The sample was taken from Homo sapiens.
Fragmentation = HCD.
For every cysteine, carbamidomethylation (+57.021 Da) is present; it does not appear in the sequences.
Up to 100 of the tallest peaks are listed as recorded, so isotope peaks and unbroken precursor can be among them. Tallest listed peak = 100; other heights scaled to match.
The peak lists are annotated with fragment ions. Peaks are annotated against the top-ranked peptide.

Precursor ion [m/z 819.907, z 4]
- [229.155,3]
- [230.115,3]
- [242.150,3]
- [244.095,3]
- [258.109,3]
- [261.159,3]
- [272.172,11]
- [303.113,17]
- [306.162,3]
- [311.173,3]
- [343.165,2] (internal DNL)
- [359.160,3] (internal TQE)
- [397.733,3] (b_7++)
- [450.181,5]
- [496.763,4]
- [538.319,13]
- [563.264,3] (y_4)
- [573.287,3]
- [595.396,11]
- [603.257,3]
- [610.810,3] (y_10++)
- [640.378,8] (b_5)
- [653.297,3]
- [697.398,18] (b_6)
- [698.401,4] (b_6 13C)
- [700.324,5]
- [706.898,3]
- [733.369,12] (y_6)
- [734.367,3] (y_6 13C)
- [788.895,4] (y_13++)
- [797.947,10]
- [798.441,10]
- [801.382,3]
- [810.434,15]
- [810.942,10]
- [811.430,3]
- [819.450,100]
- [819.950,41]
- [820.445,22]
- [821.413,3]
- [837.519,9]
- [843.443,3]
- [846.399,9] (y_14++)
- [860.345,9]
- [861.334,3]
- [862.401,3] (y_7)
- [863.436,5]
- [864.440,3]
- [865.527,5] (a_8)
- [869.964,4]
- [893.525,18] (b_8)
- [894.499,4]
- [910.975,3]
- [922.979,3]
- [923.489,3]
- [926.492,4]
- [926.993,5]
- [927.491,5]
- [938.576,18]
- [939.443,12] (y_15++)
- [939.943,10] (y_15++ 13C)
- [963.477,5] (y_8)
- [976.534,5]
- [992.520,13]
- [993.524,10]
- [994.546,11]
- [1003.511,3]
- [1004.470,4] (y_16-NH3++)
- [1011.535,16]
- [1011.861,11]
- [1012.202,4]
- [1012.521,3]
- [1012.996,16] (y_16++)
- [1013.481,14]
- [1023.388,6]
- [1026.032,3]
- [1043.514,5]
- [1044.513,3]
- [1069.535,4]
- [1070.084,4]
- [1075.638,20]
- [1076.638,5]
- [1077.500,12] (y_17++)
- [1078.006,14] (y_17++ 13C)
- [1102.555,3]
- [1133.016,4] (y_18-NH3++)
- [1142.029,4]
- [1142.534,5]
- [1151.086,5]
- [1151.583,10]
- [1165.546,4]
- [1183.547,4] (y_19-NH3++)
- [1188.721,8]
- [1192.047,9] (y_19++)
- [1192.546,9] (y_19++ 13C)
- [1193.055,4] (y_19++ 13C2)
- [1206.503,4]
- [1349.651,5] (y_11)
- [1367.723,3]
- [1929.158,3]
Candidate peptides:
#1 LREQLGPVTQEFWDNLEKETEGLRQEM selected as M+1 (prob. 0.90)
Mods: none
Calculated mass: 3274.5928 Da
Matched intensity: 26%
Bonds covered: 15 of 26
Protein's organism: Homo sapiens